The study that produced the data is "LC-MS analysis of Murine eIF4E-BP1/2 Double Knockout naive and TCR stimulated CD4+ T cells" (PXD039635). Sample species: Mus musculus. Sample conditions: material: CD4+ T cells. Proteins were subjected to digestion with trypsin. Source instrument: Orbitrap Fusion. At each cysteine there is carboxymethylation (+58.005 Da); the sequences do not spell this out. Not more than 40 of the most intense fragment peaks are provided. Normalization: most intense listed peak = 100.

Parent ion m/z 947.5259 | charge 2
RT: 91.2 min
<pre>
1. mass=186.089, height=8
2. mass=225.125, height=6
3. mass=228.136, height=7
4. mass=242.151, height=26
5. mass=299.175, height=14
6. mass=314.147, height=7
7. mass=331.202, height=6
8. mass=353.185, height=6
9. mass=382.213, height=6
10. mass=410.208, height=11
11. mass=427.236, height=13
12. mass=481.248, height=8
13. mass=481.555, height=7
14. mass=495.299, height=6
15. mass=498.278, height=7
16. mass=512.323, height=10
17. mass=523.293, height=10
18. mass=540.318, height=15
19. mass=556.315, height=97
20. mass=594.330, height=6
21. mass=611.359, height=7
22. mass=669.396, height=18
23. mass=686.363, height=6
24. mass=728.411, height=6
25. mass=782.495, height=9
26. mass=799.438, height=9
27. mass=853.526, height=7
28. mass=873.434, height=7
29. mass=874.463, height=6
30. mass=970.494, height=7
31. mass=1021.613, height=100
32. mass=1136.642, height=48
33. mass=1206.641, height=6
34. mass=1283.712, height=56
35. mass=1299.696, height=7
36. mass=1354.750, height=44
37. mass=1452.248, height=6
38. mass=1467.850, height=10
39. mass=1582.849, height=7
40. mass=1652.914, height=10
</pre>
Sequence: LQANLAFDPAALLPGASPK - 99%
Mods: none; Chemical formula: C87H140N22O25; Theoretical neutral mass: 1893.0360 Da; Share of listed intensity explained: 85%; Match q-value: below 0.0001; Source protein: CapZ-interacting protein (Rcsd1, Q3UZA1); Protein positions: 89-107; Organism: Mus musculus; Neutral mass: 1893.037 Da; Order taken from the database: L1-Q2, A3-N4, P14-A16, S17-K19
Peak annotations:
ion	m/z
y3	331.20
y6	556.32
y7	669.40
y8	782.50
y9	853.53
y11	1021.61
y12	1136.64
y13	1283.71
y14	1354.75
y15	1467.85
y17	1652.91
b2	242.15
b4	427.24
b5	540.32
b6	611.36
b9	970.49
b2-NH3	225.13
b4-NH3	410.21
b5-NH3	523.29
b6-NH3	594.33
a5	512.32
internal-AN	186.09
internal-NL	228.14
internal-ANL	299.18
internal-QAN	314.15